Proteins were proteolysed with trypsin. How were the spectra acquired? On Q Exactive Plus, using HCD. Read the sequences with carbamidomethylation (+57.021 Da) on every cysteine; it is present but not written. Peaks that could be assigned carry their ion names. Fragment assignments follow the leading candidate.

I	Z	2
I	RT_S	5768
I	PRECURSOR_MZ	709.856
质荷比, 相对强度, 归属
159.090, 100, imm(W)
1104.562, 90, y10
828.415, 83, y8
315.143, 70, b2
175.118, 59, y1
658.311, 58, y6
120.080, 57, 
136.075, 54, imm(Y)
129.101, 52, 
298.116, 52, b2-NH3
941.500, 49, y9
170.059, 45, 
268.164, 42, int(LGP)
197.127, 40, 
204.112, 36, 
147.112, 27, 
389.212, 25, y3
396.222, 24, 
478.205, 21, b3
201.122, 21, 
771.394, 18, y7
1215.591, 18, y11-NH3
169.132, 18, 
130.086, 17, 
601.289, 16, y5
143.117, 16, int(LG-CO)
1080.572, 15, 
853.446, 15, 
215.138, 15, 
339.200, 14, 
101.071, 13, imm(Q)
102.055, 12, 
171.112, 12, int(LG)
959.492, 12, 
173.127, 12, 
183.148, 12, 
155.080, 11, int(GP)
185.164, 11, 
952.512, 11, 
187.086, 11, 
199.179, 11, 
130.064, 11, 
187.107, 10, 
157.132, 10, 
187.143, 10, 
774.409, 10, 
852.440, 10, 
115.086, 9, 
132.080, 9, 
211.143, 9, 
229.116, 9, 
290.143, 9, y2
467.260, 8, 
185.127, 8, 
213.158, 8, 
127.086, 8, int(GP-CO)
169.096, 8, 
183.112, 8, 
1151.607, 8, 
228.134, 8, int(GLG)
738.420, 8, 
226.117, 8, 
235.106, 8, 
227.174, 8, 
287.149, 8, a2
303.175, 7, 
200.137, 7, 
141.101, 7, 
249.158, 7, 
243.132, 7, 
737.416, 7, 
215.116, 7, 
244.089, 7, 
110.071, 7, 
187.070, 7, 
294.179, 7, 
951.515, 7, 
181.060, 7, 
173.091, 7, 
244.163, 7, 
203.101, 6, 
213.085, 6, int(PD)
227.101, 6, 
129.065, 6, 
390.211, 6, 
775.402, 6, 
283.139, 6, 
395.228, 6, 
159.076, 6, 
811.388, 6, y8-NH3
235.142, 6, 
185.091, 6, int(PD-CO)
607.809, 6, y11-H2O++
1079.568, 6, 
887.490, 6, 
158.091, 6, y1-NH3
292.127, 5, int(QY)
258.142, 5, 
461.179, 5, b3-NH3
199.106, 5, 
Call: WQYLGLGPDVDR
Reliability: high, 99%
PTMs: none
Formula: C65H95N17O19
Bonds covered: 9 of 11
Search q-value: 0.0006
Neutral mass: 1417.697 Da
Residues whose order the peaks leave open: W1-Q2, P8-D9